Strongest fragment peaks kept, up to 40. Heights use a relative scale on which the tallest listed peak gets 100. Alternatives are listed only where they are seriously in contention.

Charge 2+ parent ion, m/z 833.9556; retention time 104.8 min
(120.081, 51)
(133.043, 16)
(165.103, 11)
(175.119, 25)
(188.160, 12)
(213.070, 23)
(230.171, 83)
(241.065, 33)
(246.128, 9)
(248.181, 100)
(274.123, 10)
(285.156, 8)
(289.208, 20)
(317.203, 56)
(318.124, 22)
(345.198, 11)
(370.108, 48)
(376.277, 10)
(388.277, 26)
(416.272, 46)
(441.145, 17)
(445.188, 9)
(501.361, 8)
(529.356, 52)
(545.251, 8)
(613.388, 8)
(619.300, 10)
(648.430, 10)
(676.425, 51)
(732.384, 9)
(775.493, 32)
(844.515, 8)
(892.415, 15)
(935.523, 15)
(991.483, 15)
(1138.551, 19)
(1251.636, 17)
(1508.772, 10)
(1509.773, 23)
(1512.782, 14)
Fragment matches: [(175.12, "y1"), (619.30, "y5"), (732.38, "y6"), (892.42, "y7"), (991.48, "y8"), (1138.55, "y9"), (1251.64, "y10"), (317.20, "b1"), (416.27, "b2"), (529.36, "b3"), (676.43, "b4"), (775.49, "b5"), (935.52, "b6"), (318.12, "y2-NH3"), (545.25, "y4-NH3"), (289.21, "a1"), (388.28, "a2"), (501.36, "a3"), (648.43, "a4"), (246.13, "int. C[Carbamidomethyl]L-CO"), (274.12, "int. C[Carbamidomethyl]L"), (285.16, "int. LGN"), (445.19, "int. C[Carbamidomethyl]LGN"), (120.08, "imm F"), (133.04, "imm C(cam)"), (230.17, "intact tag")]
Candidates, best first: {"[TMT6plex]-SVLFVC[Carbamidomethyl]LGNIC[Carbamidomethyl]R": 0.99}
PTMs: a TMT 6/10/11-plex tag on the N-terminus, carbamidomethylation on C6 and carbamidomethylation on C11
Elemental formula: C70[13C]4H124N19[15N]O19S2
Error: +4.1 ppm
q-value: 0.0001
From protein: Low molecular weight phosphotyrosine protein phosphatase (Acp1, Q9D358)
Neutral mass: 1665.897 Da

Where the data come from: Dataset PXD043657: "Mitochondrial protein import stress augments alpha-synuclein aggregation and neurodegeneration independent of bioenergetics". Source species: Mus musculus. The proteins underwent trypsin digestion. The instrument used was Orbitrap Fusion Lumos.